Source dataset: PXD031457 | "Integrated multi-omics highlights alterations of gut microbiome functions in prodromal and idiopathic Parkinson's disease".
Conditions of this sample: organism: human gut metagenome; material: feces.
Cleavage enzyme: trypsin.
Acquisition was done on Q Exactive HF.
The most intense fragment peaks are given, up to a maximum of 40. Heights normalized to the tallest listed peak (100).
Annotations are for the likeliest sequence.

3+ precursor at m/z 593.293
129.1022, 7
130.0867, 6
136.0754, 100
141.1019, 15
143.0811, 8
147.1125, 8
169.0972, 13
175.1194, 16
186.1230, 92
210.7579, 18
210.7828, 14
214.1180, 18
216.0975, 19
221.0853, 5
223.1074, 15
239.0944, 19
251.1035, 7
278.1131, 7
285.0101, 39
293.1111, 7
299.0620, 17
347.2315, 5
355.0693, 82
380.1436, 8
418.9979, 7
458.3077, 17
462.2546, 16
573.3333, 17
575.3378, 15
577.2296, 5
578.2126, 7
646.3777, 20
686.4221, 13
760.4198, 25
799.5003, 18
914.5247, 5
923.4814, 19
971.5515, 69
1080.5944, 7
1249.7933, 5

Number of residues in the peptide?
15 residues in total.

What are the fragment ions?
136.0754 (immonium Y); 760.4198 (y7); 646.3777 (y6); 216.0975 (b2); 923.4814 (y8); 462.2546 (y4); 575.3378 (y5); 380.1436 (internal SYE); 147.1125 (y1); 129.1022 (y1-H2O); 578.2126 (b5-NH3); 130.0867 (y1-NH3); 347.2315 (y3); 577.2296 (b5-H2O)

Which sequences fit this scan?
NTSYEIFYNALDTVK - 99%

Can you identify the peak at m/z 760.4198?
The peak at m/z 760.4198 belongs to y7, i.e. the last 7 residues (NALDTVK), charge 1+.

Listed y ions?
y1, y3, y4, y5, y6, y7 and y8.

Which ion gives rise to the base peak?
The signal at m/z 136.0754 is annotated immonium Y: the immonium ion of tyrosine.